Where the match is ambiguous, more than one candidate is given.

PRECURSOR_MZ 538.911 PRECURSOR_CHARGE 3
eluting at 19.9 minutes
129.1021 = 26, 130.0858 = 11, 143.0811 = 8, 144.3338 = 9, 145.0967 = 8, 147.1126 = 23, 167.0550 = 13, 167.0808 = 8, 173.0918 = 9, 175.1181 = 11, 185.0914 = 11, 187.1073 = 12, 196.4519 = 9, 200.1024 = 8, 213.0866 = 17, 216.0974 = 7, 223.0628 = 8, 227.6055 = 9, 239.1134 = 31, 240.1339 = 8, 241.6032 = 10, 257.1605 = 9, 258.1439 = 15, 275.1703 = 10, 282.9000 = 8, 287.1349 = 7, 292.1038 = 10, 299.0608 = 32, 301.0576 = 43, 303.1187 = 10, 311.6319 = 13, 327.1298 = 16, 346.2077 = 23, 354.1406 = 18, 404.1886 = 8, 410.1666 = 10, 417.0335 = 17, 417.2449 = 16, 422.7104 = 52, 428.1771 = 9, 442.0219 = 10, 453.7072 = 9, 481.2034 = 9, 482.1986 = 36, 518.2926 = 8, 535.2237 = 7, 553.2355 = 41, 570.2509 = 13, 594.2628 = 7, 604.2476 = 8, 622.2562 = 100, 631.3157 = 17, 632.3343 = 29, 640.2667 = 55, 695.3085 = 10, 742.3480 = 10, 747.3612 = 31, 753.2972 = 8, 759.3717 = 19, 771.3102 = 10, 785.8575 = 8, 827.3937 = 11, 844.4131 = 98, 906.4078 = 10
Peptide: HTDQASMPDNTAAQK
Confidence: 99%
Runners-up: none
Modifications: none
Calculated mass: 1613.7104 Da
Organism: Sparus aurata
Measured neutral mass: 1613.711 Da
Stretches of unproven order: H1-T2
Matched peaks:
y1 147.1126
y2 275.1703
y3 346.2077
y4 417.2449
y5 518.2926
y6 632.3343
y7 747.3612
y8 844.4131
y8²⁺ 422.7104
b2 239.1134
b3 354.1406
b4 482.1986
b4²⁺ 241.6032
b5 553.2355
b6 640.2667
b7 771.3102
y1-H2O 129.1021
y1-NH3 130.0858
y2-H2O 257.1605
y2-NH3 258.1439
y8-NH3 827.3937
b5-H2O 535.2237
b6-H2O 622.2562
b6-H2O²⁺ 311.6319
b7-H2O 753.2972
internal AA 143.0811
internal PD-CO 185.0914
internal QA 200.1024
internal PD 213.0866
internal NT 216.0974
internal QAS 287.1349
internal PDN 327.1298
internal PDNT 428.1771
internal PDNTAA 570.2509
Likely also present: ATM[Oxidation]QNLNDR (2+), giving b2 173.0918, y1 175.1181, y3 404.1886, y5 631.3157, y6 759.3717, y7 906.4078

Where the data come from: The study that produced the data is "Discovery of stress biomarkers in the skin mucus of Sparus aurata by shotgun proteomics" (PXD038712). Derived from Sparus aurata. Recorded for this sample: material: skin mucus; treatment: hypoxia. Enzymatic digestion was performed using trypsin. MS used: Q Exactive.